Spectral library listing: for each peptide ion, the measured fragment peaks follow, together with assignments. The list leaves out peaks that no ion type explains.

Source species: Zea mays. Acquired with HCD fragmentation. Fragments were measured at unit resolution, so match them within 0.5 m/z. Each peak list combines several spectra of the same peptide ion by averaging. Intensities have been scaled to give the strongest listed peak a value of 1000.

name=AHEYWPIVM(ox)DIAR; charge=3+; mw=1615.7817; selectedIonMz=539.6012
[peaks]
930.6  58 y8
898.5  65 b7 iso1
897.5  155 b7
721.5  186 y6 iso1
720.5  647 y6
688.4  311 b5 iso1
687.4  1000 b5
659.4  313 a5
622.4  147 y5 iso1
621.4  473 y5
474.4  345 y4
175.2  211 y1
//
Confidence: 0.99

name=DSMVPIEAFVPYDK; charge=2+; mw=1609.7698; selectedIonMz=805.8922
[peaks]
1179.7  385 y10 iso1
1178.7  739 y10
1081.6  52 y9
969.5  104 y8 iso1
968.6  192 y8
839.5  129 y7
768.5  104 y6
622.4  50 y5 iso1
621.4  119 y5
603.4  56 y5-H2O
530.4  120 b5
523.4  191 y4 iso1
522.4  1000 y4
504.4  64 y4-H2O
433.3  88 b4
425.4  68 y3
405.2  79 a4
334.1  360 b3
316.1  684 b3-H2O
306.1  95 a3
262.2  142 y2
244.2  64 y2-H2O
203.1  163 b2
185.1  77 b2-H2O
175.1  108 a2
147.1  91 y1
136.0  200 Imm-Y
130.1  57 y1-NH3
//
Confidence: 0.99

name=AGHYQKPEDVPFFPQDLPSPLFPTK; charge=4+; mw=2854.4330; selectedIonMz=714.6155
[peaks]
1517.8  105 b13 iso1
1516.8  150 b13
1126.6  135 b10 iso1
1125.6  241 b10
1114.7  131 y10
1026.5  70 b9
999.7  87 y9
887.6  411 y8 iso1
886.6  1000 y8
868.6  71 y8-H2O
789.6  141 y7
759.2  565 b13^2
703.6  166 y6 iso1
702.5  453 y6
685.6  417 b12^2
670.6  84 y12^2
612.0  113 b11^2
563.5  154 b10^2
557.4  179 b5
492.4  201 y4
444.0  168 y8^2
429.3  103 b4
395.4  111 y7^2
351.9  118 y6^2
345.3  475 y3
266.2  157 b3
248.3  77 y2
//
Confidence: 0.98

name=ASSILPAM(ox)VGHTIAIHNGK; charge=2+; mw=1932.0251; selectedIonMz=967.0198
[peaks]
1478.8  162 b15
1462.8  417 y14 iso1
1461.7  848 y14
1293.7  123 y12
1146.5  136 y11
1047.4  325 y10
990.5  130 y9
958.2  438 precursor-H2O^2
943.5  125 b10
853.4  129 y8
808.4  177 b16^2
752.3  176 y7
731.5  1000 y14^2
639.3  268 y6
568.2  125 y5
472.2  163 b5
456.1  155 y4 iso1
455.1  449 y4
444.1  249 a5
438.1  138 y4-NH3
359.1  601 b4
341.1  782 b4-H2O
331.1  266 a4
318.1  197 y3
246.1  139 b3
228.0  295 b3-H2O
147.2  123 y1
//
Confidence: 0.99